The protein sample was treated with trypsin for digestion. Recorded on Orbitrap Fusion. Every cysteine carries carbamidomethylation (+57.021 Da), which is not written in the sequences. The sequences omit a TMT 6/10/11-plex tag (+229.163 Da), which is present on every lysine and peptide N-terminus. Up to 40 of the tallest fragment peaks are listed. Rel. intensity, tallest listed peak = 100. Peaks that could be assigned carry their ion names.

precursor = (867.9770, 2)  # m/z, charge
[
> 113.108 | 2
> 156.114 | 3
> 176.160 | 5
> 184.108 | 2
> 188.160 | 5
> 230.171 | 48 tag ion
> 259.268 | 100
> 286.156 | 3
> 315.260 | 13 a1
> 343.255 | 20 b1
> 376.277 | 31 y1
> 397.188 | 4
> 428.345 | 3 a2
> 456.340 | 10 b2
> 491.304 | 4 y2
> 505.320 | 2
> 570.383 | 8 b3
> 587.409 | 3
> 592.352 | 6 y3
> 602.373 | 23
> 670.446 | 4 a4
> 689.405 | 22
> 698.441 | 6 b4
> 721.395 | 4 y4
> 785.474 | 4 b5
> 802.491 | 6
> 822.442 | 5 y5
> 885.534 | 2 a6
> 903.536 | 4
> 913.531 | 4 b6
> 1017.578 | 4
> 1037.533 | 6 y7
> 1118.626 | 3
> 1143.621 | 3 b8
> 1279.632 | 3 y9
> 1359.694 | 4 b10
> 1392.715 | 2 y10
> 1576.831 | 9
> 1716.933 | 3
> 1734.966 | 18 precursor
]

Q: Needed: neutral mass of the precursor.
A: 1733.939 Da. Working: subtract the proton mass 1.00728 from the m/z, then multiply by 2.

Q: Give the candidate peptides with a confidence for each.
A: LLNQSQTETDK
How sure: highly likely, 90%